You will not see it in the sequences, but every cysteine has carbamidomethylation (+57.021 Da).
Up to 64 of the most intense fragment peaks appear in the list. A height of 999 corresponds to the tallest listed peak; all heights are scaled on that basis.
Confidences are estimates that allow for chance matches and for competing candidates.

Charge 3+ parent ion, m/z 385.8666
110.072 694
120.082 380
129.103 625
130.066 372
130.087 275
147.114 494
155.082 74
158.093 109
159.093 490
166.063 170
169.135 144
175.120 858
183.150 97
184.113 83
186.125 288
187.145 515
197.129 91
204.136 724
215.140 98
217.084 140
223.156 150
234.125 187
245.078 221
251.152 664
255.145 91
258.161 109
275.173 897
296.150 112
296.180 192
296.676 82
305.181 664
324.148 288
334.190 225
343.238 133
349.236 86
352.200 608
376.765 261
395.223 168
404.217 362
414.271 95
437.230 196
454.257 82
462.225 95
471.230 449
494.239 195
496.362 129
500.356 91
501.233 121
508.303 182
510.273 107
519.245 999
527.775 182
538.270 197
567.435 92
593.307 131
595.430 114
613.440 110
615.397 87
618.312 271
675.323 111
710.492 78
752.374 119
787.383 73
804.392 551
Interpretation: TLHWVDEAGK (99%)
Calculated monoisotopic mass: 1154.5720 Da
Matched intensity: 64%
Cleavages seen: 9 of 9
Precursor neutral mass: 1154.578 Da
Assigned peaks: 110.072 H immonium; 129.103 y1-H2O; 130.087 y1-NH3; 147.114 y1; 159.093 W immonium; 186.125 y2-H2O; 187.145 a2; 197.129 b2-H2O; 204.136 y2; 215.140 b2; 217.084 int. DE-CO; 223.156 int. LH-CO; 245.078 int. DE; 251.152 int. LH; 275.173 y3; 296.150 int. HW-CO; 324.148 int. HW; 334.190 b3-H2O; 352.200 b3; 404.217 y4; 437.230 int. LHW; 462.225 y8-H2O(2+); 471.230 y8(2+); 501.233 y5-H2O; 519.245 y5; 527.775 y9(2+); 618.312 y6; 752.374 b6; 804.392 y7

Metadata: Sample origin: Homo sapiens. Dissociation method: HCD.